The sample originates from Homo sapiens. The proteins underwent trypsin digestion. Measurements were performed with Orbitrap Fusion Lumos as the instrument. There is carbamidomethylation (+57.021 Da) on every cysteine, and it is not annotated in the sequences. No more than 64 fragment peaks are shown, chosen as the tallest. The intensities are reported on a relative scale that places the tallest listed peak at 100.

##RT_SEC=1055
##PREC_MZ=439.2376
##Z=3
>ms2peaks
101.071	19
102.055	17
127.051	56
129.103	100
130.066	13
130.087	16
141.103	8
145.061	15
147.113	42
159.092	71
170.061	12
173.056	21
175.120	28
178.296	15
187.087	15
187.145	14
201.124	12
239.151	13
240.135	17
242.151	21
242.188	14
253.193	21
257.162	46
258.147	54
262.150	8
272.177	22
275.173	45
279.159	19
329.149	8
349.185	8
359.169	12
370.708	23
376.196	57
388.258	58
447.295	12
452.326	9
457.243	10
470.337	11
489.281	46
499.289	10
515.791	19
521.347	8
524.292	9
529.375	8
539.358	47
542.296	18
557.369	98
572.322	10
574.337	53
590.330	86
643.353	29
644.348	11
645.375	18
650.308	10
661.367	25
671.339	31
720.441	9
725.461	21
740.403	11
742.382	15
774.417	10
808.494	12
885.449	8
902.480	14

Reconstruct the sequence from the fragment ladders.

Precursor: m/z 439.2376; charge: 3+; neutral mass: 1314.691 Da.

y ladder (C-terminus first), start = water + proton (19.018):
y1 147.113: +128.095 = K
y2 275.173: +128.060 = Q
y3 388.258: +113.085 = L/I
y4 574.337: +186.079 = W
y5 645.375: +71.038 = A
y6 774.417: +129.042 = a gap consistent with E
y7 902.480: +128.063 = Q
Intact peptide (MH+) less the final y ion: 413.22 = residues not identified by this step

b series (read from the N-terminus; start 1.007, a proton):
b2 173.056: +172.049 = a gap (could be D + G, in either order)
b? 542.296: +369.240 = residues not identified by this step
b? 671.339: +129.043 = a gap consistent with E
b? 742.382: +71.043 = A

Given the precursor mass, the b ion at 173.056 and the y ion at 902.480 break bonds that are 241.17 apart: a gap (could be K + L/I, in either order)

Putting the steps together: [gap 172.049][gap 241.17]Q[gap 129.043]AWLQK. This is not a full sequence. L is written for L/I.

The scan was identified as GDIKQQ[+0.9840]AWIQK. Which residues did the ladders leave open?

Gap 172.049 -> GD (172.048)
Gap 241.17 -> IK (241.179)
Gap 129.043 -> Q[+0.9840] (129.043)
The peptide's calculated mass is 1314.693 Da.

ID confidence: secure
Fragment ions:
| m/z | ion |
|---|---|
| 101.071 | immonium Q |
| 129.103 | y1-H2O |
| 130.087 | y1-NH3 |
| 145.061 | a2 |
| 147.113 | y1 |
| 159.092 | immonium W |
| 173.056 | b2 |
| 257.162 | y2-H2O |
| 258.147 | a3 |
| 275.173 | y2 |
| 279.159 | y4-NH3++ |
| 329.149 | internal-QQ[+0.9840]A |
| 388.258 | y3 |
| 457.243 | internal-KQQ[+0.9840]A |
| 499.289 | internal-IKQQ[+0.9840] |
| 515.791 | y8++ |
| 542.296 | b5 |
| 574.337 | y4 |
| 645.375 | y5 |
| 671.339 | b6 |
| 742.382 | b7 |
| 774.417 | y6 |
| 885.449 | y7-NH3 |
| 902.480 | y7 |